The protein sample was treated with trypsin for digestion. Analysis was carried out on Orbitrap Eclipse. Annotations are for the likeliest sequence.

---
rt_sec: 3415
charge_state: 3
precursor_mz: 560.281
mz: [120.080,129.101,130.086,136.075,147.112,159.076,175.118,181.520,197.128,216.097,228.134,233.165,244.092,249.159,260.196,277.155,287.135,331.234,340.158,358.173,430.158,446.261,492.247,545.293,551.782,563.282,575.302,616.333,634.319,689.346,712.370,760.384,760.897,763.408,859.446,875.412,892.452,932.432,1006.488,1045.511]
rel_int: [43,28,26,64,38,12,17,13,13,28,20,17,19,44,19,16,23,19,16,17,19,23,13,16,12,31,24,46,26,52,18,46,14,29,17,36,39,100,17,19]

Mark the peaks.
y9 = 932.43, imm Y = 136.08, y6 = 689.35, y7 = 760.38, a2 = 249.16, y1 = 147.11, y8 = 875.41, b5 = 563.28, y1-H2O = 129.10, int. SQ = 216.10, y1-NH3 = 130.09, b6 = 634.32, y5 = 575.30, int. SQA = 287.14, y4 = 446.26, int. NE = 244.09, int. DANE = 430.16, y10 = 1045.51, y3 = 331.23, y2 = 260.20, int. SQAA = 358.17, b2 = 277.16, b4 = 492.25

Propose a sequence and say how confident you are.
YLSQAALGDANEDAIK, probability 99%